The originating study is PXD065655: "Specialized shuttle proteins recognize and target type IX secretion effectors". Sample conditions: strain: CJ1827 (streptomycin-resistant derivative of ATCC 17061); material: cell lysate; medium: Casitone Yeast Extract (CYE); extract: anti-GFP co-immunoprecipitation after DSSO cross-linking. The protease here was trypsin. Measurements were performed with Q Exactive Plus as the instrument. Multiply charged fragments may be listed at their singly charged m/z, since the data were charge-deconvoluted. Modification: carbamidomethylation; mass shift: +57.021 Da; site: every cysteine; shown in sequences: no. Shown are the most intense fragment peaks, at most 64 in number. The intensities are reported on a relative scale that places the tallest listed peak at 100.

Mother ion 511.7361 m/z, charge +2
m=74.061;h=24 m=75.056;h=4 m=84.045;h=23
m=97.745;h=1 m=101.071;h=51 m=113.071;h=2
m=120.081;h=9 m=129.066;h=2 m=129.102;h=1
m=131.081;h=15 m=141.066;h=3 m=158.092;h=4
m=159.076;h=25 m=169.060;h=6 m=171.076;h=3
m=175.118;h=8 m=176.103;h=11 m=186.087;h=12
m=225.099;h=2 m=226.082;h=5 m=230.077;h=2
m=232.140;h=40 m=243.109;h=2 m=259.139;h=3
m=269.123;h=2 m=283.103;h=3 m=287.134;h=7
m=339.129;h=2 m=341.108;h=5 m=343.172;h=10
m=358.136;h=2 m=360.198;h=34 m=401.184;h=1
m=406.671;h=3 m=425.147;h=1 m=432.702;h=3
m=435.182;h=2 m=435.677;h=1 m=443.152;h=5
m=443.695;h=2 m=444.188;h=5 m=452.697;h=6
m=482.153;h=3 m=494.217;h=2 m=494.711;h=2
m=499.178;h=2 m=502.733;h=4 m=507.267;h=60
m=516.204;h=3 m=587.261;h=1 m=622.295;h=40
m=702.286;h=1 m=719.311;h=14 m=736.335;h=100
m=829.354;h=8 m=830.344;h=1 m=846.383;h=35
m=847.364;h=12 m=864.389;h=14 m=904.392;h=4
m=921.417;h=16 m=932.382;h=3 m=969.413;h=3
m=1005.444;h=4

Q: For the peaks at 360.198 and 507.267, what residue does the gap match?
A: The two peaks differ by 147.069; this matches phenylalanine (F), residue mass 147.068.

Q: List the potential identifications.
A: TGQNDFQGR
Chance of being right: 99%

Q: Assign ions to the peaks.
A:
  74.061 a1
  84.045 Imm-Q-17
  101.071 Imm-Q
  120.081 Imm-F
  131.081 a2
  141.066 b2-18
  158.092 y1-17
  159.076 b2
  175.118 y1
  186.087 int. GQ
  230.077 int. ND
  232.140 y2
  243.109 int. QN
  259.139 a3
  269.123 b3-18
  287.134 b3
  343.172 y3-17
  358.136 int. QND
  360.198 y3
  432.702 y7^2
  452.697 y8-17^2
  499.178 b5-17
  502.733 p-18^2
  507.267 y4
  516.204 b5
  622.295 y5
  719.311 y6-17
  736.335 y6
  830.344 b8-18
  846.383 y7-18
  847.364 y7-17
  864.389 y7
  904.392 y8-17
  921.417 y8